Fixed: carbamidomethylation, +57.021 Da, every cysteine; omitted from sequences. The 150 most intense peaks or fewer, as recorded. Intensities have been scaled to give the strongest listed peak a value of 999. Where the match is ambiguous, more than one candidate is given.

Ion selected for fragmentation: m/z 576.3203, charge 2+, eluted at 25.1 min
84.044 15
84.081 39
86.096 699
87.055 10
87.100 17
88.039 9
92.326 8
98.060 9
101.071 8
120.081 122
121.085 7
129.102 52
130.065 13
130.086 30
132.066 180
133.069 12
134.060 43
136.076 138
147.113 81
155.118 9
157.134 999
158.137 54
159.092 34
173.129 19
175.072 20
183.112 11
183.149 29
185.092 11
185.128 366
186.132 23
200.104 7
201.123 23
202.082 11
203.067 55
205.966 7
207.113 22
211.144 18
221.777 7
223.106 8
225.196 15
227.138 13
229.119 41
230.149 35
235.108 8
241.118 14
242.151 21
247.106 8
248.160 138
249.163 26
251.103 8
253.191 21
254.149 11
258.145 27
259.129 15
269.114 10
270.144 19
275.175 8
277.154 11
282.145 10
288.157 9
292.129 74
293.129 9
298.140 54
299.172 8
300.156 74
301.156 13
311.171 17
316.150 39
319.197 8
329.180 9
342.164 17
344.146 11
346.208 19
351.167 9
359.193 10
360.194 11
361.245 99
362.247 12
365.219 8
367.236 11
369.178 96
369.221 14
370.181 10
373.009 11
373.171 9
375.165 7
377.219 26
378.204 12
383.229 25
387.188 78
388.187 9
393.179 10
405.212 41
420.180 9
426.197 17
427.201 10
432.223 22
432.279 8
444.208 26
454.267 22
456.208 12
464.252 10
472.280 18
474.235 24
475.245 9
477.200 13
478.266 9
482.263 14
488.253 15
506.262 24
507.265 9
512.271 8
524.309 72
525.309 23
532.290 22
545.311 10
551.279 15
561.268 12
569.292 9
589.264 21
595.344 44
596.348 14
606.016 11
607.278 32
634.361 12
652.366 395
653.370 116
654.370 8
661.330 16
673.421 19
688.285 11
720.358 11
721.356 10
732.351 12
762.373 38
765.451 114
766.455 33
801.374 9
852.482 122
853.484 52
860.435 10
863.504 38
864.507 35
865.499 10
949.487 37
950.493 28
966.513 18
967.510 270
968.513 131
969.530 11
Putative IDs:
* ALN(+0.98)SIGAYLTK (0.99)
Mass error: +2.3 ppm
Explained intensity: 76%
Bond coverage: 9 of 10
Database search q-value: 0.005
Peak annotations: a2 = 157.134; L/I immonium = 86.096; y6 = 652.366; b2 = 185.128; y9 = 967.510; Y immonium = 136.076; y2 = 248.160; y9 13C = 968.513; y8 = 852.482; y6 13C = 653.370; y7 = 765.451; y3 = 361.245; b4-H2O = 369.178; y1 = 147.113; b4 = 387.188; internal GAY = 292.129; b3 = 300.156; y4 = 524.309; internal N(+0.98)S = 203.067; internal LN(+0.98)S-H2O = 298.140; a2 13C = 158.137; y8 13C = 853.484; y1-H2O = 129.102; y5 = 595.344; internal LN(+0.98) = 229.119; internal IGAY = 405.212; internal LN(+0.98)S = 316.150; K-NH3 immonium = 84.081; y2-H2O = 230.149; y7 13C = 766.455; y1-NH3 = 130.086; internal SIG = 258.145; y2 13C = 249.163; y7²⁺ = 383.229; b2 13C = 186.132; internal SI = 201.123; y4 13C = 525.309; internal AY-CO = 207.113; y10-NH3²⁺ = 532.290; internal IGA = 242.151; internal N(+0.98)S-CO = 175.072; internal SI-CO = 173.129; L/I immonium 13C = 87.100; y5 13C = 596.348; b5-H2O = 482.263; b3 13C = 301.156; y3 13C = 362.247; y6-H2O = 634.361; internal YLT = 378.204; internal SI-H2O = 183.112; internal YLT-H2O = 360.194; internal YL = 277.154; b4-H2O 13C = 370.181; a4 = 359.193; b3-H2O = 282.145; b4 13C = 388.187; internal N(+0.98)SIG = 373.171; internal SIGA = 329.180; y6 13C2 = 654.370; internal AY = 235.108

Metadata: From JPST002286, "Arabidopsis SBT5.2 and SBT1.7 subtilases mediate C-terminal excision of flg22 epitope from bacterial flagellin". Sample conditions: organism: Arabidopsis thaliana; strain: Columbia; material: native 2D gel piece of submerged culture medium; genotype: wild type; medium: B5 liquid medium with 1% sucrose; extract: in-gel Lys-C/trypsin digest. Peptides were produced with trypsin as the protease. Instrument: Q Exactive (fragmentation by HCD).